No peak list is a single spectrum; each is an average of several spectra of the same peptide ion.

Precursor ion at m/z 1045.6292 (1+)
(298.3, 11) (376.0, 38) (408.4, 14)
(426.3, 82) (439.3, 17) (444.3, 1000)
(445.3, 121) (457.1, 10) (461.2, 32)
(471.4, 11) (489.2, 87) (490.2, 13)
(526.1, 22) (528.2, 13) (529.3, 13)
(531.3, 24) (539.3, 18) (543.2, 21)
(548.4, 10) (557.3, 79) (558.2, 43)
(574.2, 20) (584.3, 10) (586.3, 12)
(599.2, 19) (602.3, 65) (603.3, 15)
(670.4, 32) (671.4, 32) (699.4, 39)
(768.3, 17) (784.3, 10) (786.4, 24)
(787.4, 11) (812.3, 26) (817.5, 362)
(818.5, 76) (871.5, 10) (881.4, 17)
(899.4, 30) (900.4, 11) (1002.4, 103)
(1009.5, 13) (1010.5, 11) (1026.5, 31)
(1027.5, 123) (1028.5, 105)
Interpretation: LDFLIPLSK
Reliability: confident, 99%
Modifications: none; Molecular formula: C51H84N10O13; Bonds covered: 5 of 8; Protein match: Glutamate--cysteine ligase catalytic subunit (Gclc, P19468); Location: 457-465; Protein's organism: Rattus norvegicus; Order not shown by the fragments: L1-D2, L7-K9
Fragment ions:
mz,ion
426.3,y4-H2O
444.3,y4
445.3,y4+i
489.2,b4
490.2,b4+i
557.3,y5
602.3,b5
603.3,b5+i
670.4,y6
699.4,b6
817.5,y7
818.5,y7+i
1027.5,precursor-H2O

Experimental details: Biological source: Rattus norvegicus. Peptide fragmentation: CID. Fragments were measured at unit resolution, so match them within 0.5 m/z.